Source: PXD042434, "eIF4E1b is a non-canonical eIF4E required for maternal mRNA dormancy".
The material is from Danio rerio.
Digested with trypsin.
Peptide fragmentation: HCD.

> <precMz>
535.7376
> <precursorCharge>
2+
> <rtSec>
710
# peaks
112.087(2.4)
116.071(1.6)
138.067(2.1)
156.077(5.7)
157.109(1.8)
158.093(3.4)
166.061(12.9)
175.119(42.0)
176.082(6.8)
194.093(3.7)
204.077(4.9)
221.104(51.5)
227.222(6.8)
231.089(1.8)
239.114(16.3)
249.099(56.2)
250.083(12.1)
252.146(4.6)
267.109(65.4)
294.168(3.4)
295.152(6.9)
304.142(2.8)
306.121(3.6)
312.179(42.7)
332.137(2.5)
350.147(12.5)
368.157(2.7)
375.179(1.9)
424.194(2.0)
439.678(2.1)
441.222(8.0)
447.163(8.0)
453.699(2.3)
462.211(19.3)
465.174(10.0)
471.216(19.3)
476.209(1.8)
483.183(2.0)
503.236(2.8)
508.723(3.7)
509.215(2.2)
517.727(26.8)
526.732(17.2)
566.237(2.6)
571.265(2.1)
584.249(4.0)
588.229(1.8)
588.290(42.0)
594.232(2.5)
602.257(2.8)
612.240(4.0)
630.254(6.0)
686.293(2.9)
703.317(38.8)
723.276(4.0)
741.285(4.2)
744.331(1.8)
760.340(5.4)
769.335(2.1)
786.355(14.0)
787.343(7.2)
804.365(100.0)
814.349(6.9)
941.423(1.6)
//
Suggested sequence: EHTDFEHR
Estimated confidence: 0.99
Modifications: none
Chemical formula: C45H63N15O16
Monoisotopic mass: 1069.4577 Da
Bonds covered: 7 of 7
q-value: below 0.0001
Species: Danio rerio
Residues whose order the peaks leave open: none
Peak identities: 112.087 [immonium R-NH3]; 157.109 [y1-H2O+]; 158.093 [y1-NH3+]; 175.119 [y1+]; 239.114 [a2+]; 249.099 [b2-H2O+]; 267.109 [b2+]; 294.168 [y2-H2O+]; 295.152 [y2-NH3+]; 312.179 [y2+]; 350.147 [b3-H2O+]; 368.157 [b3+]; 424.194 [y3-NH3+]; 439.678 [b7-H2O++]; 441.222 [y3+]; 462.211 [y7-H2O++]; 465.174 [b4-H2O+]; 471.216 [y7++]; 483.183 [b4+]; 526.732 [p-H2O++]; 571.265 [y4-NH3+]; 588.290 [y4+]; 602.257 [a5+]; 612.240 [b5-H2O+]; 630.254 [b5+]; 686.293 [y5-NH3+]; 703.317 [y5+]; 741.285 [b6-H2O+]; 786.355 [y6-H2O+]; 787.343 [y6-NH3+]; 804.365 [y6+]; 941.423 [y7+]